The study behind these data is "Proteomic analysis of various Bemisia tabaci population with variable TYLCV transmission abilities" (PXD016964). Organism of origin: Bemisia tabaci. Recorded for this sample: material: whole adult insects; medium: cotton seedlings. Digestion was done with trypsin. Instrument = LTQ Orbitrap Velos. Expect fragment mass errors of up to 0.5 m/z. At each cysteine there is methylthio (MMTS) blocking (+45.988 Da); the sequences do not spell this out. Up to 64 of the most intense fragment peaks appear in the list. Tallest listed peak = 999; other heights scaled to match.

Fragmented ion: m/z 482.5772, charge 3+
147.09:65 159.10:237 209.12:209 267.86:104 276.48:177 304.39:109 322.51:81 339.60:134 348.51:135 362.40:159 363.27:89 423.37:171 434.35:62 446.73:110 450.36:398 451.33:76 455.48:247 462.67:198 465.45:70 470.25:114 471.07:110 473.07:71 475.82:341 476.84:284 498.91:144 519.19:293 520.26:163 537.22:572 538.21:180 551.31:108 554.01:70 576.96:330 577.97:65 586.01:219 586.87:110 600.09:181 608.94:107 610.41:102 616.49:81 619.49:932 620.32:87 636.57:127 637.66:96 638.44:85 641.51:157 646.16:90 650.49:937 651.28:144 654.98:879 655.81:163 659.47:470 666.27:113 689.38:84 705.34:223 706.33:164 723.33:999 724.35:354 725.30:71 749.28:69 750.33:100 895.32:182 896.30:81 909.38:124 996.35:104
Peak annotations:
- y6 or b6, 723.33
- b11++, 650.49
- y10++, 619.49
- y11++, 654.98
- b5, 537.22
- b4, 450.36
- b10-H2O++, 576.96
- b5-H2O, 519.19
- y7++, 455.48
- imm(W), 159.10
- b6-H2O or y6-H2O, 705.34
- b10++, 586.01
- b2, 209.12
- b8, 895.32
- b5 isotope, 538.21
- y3, 423.37
- y6++ or b6++, 362.40
- b11-H2O++, 641.51
- y8++, 498.91
- y7, 909.38
- y5, 666.27
- y4, 551.31
- y8, 996.35
- b8 isotope, 896.30
- b4 isotope, 451.33
- y9-H2O++, 554.01
- y1, 147.09
Putative IDs:
- HALQSWGDKFEK 0.99
Share of listed intensity explained: 62%
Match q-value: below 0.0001
Protein match: EF-hand domain-containing protein (BEMITA_LOCUS13021, A0A9P0FA61)
Stretches of unproven order: L3-Q4, W6-G7